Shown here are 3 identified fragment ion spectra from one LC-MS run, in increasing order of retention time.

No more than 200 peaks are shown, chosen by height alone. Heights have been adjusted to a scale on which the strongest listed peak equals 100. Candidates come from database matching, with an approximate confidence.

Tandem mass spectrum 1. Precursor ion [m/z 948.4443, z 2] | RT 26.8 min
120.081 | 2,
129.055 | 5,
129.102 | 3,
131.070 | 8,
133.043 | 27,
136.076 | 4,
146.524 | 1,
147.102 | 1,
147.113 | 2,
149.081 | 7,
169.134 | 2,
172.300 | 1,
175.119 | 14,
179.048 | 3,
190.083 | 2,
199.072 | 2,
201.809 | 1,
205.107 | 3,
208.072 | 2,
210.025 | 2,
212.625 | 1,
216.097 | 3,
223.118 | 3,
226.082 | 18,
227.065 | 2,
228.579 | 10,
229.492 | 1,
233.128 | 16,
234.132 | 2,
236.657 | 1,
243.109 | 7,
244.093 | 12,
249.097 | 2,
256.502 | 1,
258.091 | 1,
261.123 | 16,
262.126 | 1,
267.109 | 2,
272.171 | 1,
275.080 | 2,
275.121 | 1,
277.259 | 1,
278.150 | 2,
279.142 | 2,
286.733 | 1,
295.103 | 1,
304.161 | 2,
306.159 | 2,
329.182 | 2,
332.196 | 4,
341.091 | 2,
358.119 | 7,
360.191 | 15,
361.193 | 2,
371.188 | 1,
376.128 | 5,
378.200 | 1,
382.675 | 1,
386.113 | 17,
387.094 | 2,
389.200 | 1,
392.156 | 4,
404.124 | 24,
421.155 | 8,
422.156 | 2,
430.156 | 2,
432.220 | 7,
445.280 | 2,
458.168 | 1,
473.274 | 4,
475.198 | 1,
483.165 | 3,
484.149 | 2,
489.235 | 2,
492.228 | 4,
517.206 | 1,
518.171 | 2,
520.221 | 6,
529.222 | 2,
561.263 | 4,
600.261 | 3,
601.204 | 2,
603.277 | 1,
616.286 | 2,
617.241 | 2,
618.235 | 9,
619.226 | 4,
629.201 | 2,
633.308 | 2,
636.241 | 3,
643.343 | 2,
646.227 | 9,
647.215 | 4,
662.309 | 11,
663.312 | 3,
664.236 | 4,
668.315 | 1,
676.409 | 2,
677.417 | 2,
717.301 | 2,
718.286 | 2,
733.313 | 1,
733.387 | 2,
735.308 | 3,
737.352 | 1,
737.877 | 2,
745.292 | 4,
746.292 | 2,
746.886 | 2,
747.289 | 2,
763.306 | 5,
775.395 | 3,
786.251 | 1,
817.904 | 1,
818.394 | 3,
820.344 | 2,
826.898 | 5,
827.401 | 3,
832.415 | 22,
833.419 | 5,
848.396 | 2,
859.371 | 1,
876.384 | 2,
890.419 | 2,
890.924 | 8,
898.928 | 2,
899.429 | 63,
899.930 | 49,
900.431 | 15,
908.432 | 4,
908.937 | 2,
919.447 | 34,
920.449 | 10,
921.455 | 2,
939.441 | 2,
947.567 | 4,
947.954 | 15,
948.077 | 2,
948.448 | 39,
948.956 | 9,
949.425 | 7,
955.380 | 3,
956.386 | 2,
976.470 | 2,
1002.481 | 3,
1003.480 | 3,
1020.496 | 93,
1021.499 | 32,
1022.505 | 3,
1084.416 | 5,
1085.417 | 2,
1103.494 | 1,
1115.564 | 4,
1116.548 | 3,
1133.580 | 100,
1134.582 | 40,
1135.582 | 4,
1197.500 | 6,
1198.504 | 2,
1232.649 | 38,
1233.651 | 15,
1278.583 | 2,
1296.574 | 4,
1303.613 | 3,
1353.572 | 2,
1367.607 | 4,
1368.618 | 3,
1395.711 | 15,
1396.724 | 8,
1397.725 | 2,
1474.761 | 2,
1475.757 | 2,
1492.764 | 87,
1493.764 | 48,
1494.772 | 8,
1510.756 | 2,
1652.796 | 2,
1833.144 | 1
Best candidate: ENC(cam)PYVITSGITEQER
Posterior probability: 0.99
Interpreted peaks: 133.043 (imm(C(cam))), 136.076 (imm(Y)), 175.119 (y_1), 216.097 (a_2), 226.082 (b_2-H2O), 227.065 (b_2-NH3), 233.128 (int(PY-CO)), 234.132 (int(PY-CO) 13C), 244.093 (b_2), 258.091 (int(C(cam)P)), 261.123 (int(PY)), 262.126 (int(PY) 13C), 275.080 (int(NC(cam))), 304.161 (y_2), 360.191 (int(PYV)), 361.193 (int(PYV) 13C), 376.128 (a_3), 386.113 (b_3-H2O), 387.094 (b_3-NH3), 404.124 (b_3), 421.155 (int(C(cam)PY)), 422.156 (int(C(cam)PY) 13C), 432.220 (y_3), 473.274 (int(PYVI)), 483.165 (b_4-H2O), 484.149 (b_4-NH3), 520.221 (int(C(cam)PYV)), 561.263 (y_4), 636.241 (a_5), 646.227 (b_5-H2O), 647.215 (b_5-NH3), 662.309 (y_5), 663.312 (y_5 13C), 664.236 (b_5), 735.308 (a_6), 737.877 (y_13-H2O^2), 745.292 (b_6-H2O), 746.292 (b_6-H2O 13C), 746.886 (y_13^2), 747.289 (b_6-H2O 13C2), 763.306 (b_6), 775.395 (y_6), 818.394 (y_14-NH3^2), 826.898 (y_14^2), 827.401 (y_14^2 13C), 832.415 (y_7), 833.419 (y_7 13C), 848.396 (a_7), 859.371 (b_7-NH3), 876.384 (b_7), 919.447 (y_8), 920.449 (y_8 13C), 921.455 (y_8 13C2), 939.441 (precursor-H2O^2), 948.448 (precursor^2), 948.956 (precursor^2 13C), 1002.481 (y_9-H2O), 1003.480 (y_9-H2O 13C), 1020.496 (y_9), 1021.499 (y_9 13C), 1022.505 (y_9 13C2), 1115.564 (y_10-H2O), 1116.548 (y_10-NH3), 1133.580 (y_10), 1134.582 (y_10 13C), 1135.582 (y_10 13C2), 1232.649 (y_11), 1233.651 (y_11 13C), 1395.711 (y_12), 1396.724 (y_12 13C), 1397.725 (y_12 13C2), 1474.761 (y_13-H2O), 1475.757 (y_13-H2O 13C), 1492.764 (y_13), 1493.764 (y_13 13C), 1494.772 (y_13 13C2), 1652.796 (y_14)

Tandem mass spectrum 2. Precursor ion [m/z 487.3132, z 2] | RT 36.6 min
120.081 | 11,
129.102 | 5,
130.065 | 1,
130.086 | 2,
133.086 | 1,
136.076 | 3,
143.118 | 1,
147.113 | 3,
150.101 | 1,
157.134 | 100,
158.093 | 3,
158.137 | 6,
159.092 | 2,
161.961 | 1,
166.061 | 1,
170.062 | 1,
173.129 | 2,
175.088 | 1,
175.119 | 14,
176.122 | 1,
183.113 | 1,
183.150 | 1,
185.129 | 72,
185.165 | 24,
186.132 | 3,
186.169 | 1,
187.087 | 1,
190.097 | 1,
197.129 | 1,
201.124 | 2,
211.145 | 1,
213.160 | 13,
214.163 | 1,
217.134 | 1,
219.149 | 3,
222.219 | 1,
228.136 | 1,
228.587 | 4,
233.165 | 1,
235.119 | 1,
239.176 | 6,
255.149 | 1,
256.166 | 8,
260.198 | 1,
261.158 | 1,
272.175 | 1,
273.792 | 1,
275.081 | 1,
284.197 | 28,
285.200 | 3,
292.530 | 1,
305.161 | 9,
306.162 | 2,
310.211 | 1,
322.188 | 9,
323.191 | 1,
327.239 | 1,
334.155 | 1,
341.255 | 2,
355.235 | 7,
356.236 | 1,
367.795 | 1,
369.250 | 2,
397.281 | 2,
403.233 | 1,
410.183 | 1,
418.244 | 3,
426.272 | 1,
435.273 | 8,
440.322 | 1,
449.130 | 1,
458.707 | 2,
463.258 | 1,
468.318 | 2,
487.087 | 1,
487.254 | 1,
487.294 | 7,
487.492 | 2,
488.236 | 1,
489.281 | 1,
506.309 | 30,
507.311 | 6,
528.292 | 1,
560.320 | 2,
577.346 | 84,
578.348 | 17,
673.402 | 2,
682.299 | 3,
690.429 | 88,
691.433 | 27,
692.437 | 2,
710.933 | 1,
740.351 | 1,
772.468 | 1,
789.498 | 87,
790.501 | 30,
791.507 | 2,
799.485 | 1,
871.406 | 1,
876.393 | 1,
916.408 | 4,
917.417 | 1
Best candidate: AIVLAAIFR
Posterior probability: 0.99
Interpreted peaks: 120.081 (imm(F)), 157.134 (a_2), 158.093 (y_1-NH3), 158.137 (a_2 13C), 175.119 (y_1), 176.122 (y_1 13C), 185.129 (b_2), 185.165 (int(IV-CO)), 186.132 (b_2 13C), 186.169 (int(IV-CO) 13C), 213.160 (int(IV)), 214.163 (int(IV) 13C), 233.165 (int(IF-CO)), 256.166 (int(LAA)), 261.158 (int(IF)), 284.197 (b_3), 285.200 (b_3 13C), 305.161 (y_2-NH3), 306.162 (y_2-NH3 13C), 322.188 (y_2), 323.191 (y_2 13C), 355.235 (int(VLAA)), 356.236 (int(VLAA) 13C), 369.250 (int(LAAI)), 397.281 (b_4), 403.233 (int(AAIF)), 418.244 (y_3-NH3), 435.273 (y_3), 440.322 (a_5), 468.318 (b_5), 489.281 (y_4-NH3), 506.309 (y_4), 507.311 (y_4 13C), 560.320 (y_5-NH3), 577.346 (y_5), 578.348 (y_5 13C), 673.402 (y_6-NH3), 690.429 (y_6), 691.433 (y_6 13C), 692.437 (y_6 13C2), 772.468 (y_7-NH3), 789.498 (y_7), 790.501 (y_7 13C), 791.507 (y_7 13C2)

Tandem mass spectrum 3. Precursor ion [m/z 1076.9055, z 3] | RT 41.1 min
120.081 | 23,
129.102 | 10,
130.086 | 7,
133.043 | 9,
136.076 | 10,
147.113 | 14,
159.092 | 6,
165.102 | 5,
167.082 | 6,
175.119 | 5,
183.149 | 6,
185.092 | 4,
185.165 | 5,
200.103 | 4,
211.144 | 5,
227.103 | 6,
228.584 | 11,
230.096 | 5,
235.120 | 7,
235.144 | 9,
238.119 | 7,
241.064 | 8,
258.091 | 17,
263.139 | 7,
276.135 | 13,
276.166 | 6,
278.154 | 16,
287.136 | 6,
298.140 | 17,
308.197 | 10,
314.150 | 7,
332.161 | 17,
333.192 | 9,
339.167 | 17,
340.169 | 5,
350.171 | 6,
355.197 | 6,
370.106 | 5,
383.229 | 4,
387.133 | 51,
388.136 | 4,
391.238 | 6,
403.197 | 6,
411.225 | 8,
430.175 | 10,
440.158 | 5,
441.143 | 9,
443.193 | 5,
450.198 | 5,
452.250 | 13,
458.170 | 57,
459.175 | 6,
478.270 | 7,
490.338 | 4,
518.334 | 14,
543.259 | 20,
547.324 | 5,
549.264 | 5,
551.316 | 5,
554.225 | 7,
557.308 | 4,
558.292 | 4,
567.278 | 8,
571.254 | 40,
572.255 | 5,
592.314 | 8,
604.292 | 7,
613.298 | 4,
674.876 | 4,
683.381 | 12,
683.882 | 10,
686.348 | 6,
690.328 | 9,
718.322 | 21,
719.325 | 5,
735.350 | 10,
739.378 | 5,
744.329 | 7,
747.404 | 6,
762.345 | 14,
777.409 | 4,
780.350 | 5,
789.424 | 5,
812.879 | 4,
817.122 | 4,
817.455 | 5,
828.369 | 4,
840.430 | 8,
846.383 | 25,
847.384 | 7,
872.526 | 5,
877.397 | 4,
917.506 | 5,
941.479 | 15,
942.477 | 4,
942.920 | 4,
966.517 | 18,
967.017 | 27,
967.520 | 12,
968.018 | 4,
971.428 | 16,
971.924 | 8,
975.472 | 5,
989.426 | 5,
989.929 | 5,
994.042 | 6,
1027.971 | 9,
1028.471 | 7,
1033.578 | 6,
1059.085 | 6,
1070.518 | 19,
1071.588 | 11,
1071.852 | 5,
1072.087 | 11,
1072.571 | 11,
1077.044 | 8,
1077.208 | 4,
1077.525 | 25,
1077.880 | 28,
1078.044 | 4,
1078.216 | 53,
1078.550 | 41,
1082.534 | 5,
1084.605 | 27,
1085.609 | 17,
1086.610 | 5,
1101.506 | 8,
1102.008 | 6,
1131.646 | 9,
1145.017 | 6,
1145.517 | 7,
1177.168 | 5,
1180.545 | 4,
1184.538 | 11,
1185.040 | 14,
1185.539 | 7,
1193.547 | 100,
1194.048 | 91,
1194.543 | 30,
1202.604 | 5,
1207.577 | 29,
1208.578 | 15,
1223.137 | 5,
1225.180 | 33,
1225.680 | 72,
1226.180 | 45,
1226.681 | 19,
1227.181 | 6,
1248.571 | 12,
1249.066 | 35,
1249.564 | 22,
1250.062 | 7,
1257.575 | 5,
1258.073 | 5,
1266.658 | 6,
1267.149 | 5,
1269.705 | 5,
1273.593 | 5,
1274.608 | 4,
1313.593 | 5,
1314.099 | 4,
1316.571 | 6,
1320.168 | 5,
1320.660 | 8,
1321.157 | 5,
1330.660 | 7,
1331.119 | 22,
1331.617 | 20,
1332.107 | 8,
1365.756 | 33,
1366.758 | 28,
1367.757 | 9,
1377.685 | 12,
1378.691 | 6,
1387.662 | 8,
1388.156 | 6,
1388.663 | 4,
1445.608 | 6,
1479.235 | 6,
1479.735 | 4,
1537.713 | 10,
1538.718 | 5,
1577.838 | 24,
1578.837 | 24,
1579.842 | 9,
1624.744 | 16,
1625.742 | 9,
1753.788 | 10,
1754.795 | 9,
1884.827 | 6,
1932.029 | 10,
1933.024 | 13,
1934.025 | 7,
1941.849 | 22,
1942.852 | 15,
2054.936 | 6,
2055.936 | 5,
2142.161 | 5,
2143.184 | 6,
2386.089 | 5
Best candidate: VYSAQGSSPPLPLPGTVPDPHTLAVETALWK
Posterior probability: 0.90
Interpreted peaks: 129.102 (y_1-H2O), 130.086 (y_1-NH3), 136.076 (imm(Y)), 147.113 (y_1), 159.092 (imm(W)), 235.144 (a_2), 263.139 (b_2), 287.136 (int(SAQ)), 308.197 (int(PPL)), 332.161 (b_3-H2O), 333.192 (y_2), 350.171 (b_3), 355.197 (int(PGTV)), 403.197 (b_4-H2O), 450.198 (int(YSAQ)), 452.250 (int(PGTVP)), 518.334 (int(PPLPL)), 549.264 (b_5), 567.278 (int(PGTVPD)), 683.381 (y_12^2), 683.882 (y_12^2 13C), 747.404 (y_6), 762.345 (b_8-H2O), 780.350 (b_8), 789.424 (y_14^2), 917.506 (y_8), 966.517 (y_18^2), 967.017 (y_18^2 13C), 967.520 (y_18^2 13C2), 968.018 (y_18^2 13C3), 1070.518 (b_11-NH3), 1071.588 (y_20^2), 1072.087 (y_20^2 13C), 1131.646 (y_10), 1225.180 (y_23^2), 1225.680 (y_23^2 13C), 1226.180 (y_23^2 13C2), 1226.681 (y_23^2 13C3), 1365.756 (y_12), 1366.758 (y_12 13C), 1367.757 (y_12 13C2), 1577.838 (y_14), 1578.837 (y_14 13C), 1579.842 (y_14 13C2), 1932.029 (y_18), 1933.024 (y_18 13C), 1934.025 (y_18 13C2), 2142.161 (y_20)

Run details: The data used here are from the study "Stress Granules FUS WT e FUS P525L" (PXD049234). The sample was taken from Homo sapiens. Sample details: material: stress granule immunoprecipitate; genotype: FUS wild type; treatment: anti-GFP pull-down (GFP-G3BP1); stress: sodium arsenite 0.5 mM. The digest was prepared with trypsin. Mass spectrometer Orbitrap Exploris 480, fragmentation HCD.